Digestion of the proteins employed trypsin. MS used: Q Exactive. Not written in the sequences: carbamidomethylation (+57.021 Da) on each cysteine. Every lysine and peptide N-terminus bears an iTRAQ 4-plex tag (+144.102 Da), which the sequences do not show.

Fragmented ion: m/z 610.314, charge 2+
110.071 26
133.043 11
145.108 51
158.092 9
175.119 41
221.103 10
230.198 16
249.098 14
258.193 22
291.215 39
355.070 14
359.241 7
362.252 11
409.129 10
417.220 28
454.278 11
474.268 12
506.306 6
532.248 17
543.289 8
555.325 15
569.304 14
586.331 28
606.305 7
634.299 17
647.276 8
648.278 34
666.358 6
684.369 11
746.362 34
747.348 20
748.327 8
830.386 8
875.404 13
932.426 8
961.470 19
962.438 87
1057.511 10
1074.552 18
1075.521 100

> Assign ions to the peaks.
175.12	y1 +R
586.33	y5
746.36	y6 +C
875.40	y7 +E
962.44	y8 +S
258.19	b1 +L
474.27	b3 +SE
634.30	b4 +C
932.43	b7 +PSN
158.09	y1-NH3
569.30	y5-NH3
230.20	a1
606.31	a4
133.04	Imm-C(cam)
145.11	tag ion

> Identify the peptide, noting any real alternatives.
{"LSECPSNLR": "secure"}

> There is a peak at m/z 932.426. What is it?
Peak m/z 932.426 -> b7: the first 7 residues (LSECPSN), charge 1+.

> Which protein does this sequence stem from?
Glycosylphosphatidylinositol anchored molecule like 2 (Gml2, G5E8L7), residues 63 to 71.

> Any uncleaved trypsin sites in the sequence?
No missed sites.

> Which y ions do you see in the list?
y1, y5, y6, y7 and y8.